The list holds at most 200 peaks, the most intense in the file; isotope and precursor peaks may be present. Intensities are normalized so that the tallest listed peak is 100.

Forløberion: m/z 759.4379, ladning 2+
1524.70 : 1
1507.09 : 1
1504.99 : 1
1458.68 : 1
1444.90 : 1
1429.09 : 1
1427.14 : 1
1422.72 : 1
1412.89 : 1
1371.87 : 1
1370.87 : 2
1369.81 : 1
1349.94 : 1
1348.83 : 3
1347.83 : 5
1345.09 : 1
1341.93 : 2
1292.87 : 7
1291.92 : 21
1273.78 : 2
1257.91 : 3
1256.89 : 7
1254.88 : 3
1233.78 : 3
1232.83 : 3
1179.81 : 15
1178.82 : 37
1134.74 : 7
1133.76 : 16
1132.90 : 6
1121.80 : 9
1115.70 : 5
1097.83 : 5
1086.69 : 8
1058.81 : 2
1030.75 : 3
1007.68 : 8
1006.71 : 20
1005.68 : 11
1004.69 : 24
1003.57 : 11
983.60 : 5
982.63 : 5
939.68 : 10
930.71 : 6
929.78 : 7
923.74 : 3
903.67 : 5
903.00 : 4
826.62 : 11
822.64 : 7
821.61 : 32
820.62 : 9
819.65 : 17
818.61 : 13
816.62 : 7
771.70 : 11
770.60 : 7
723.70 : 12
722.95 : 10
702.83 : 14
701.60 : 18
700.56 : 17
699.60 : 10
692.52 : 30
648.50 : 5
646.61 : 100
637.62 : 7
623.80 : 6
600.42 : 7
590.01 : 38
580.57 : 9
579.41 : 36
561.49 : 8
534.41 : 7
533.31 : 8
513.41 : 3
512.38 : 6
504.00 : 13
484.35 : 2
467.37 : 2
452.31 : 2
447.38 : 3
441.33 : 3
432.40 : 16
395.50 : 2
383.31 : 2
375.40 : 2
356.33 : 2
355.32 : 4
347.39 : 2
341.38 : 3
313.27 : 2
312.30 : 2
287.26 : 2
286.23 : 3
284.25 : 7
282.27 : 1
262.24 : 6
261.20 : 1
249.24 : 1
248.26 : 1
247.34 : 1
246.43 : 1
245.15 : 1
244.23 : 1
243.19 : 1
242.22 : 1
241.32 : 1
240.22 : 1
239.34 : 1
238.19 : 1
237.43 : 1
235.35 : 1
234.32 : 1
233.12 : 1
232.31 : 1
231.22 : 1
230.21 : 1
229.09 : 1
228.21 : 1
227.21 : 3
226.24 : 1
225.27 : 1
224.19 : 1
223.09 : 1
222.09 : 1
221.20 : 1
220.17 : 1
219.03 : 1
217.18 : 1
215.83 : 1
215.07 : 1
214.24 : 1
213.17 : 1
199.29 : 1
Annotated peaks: y_2 (262.24) | y_3 (375.40) | y_4 (432.40) | y_5 (579.41) | y_6 (692.52) | y_7 (821.61) | y_8 (1006.71) | y_8²⁺ (504.00) | y_9 (1121.80) | y_10 (1178.82) | y_10²⁺ (590.01) | y_11 (1291.92) | y_11²⁺ (646.61) | b_2 (227.21) | b_5 (512.38) | b_7 (826.62) | b_8 (939.68) | b_9 (1086.69) | b_11 (1256.89) | y_11-H2O (1273.78) | a_3 (312.30) | a_5 (484.35) | a_9 (1058.81) | y_5-H2O or y_9²⁺ (561.49) | y_5 iso1 (580.57) | y_7 iso1 (822.64) | y_8 iso1 (1007.68) | y_10 iso1 (1179.81) | b_11 iso1 (1257.91) | y_11 iso1 (1292.87)
Putative IDs:
1. LIIGDK[+57.0215]EIFGISR (65%)
2. LIIGDKE[+57.0215]IFGISR (10%)
3. none of these (25%)
Observed mass: 1516.861 Da

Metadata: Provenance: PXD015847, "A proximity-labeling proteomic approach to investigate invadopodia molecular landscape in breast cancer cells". Species sampled: Homo sapiens. Recorded for this sample: strain: MDA-MB-231; material: cells; extract: avidin pulldown of biotinylated proteins. Protein cleavage by trypsin. Instrument = LTQ Orbitrap Velos. Low-resolution MS/MS; allow 0.5 m/z on fragment masses.